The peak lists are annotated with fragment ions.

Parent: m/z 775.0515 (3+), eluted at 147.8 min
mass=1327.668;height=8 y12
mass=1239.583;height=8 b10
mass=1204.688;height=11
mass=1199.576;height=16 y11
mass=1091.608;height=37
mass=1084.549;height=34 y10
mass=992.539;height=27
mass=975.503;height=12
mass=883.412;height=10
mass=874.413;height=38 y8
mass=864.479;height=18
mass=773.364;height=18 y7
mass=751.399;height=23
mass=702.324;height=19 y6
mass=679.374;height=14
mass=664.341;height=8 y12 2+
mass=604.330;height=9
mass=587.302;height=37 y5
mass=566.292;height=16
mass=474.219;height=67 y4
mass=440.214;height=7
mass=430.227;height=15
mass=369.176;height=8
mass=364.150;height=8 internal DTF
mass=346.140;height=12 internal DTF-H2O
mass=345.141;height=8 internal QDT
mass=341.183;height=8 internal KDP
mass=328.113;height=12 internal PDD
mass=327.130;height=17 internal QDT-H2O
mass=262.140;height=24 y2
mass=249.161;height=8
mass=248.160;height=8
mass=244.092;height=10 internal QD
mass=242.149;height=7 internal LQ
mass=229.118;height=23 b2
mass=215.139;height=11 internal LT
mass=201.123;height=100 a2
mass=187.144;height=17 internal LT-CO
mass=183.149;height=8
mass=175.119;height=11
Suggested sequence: DLQDTFYIKDPLTADLPDDK
Estimated confidence: almost certain
Mods: none
Elemental formula: C104H159N23O37
Monoisotopic mass: 2322.1267 Da
Precursor mass error: +2.6 ppm
Intensity explained: 68%
Protein match: Phenylalanine--tRNA ligase alpha subunit (FRS2, P15625)
Taxon: Saccharomyces cerevisiae
Precursor neutral mass: 2322.133 Da
Order not shown by the fragments: D1-L2, Q3-I8, P11-L12, P17-D18, D19-K20

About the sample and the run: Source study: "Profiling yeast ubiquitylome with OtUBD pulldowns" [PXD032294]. The sample is from Saccharomyces cerevisiae. Experimental condition: material: whole cell lysate, affinity pulldown eluate; medium: YPD; time: mid-exponential phase. Proteins were cut into peptides with trypsin. MS instrument: Q Exactive.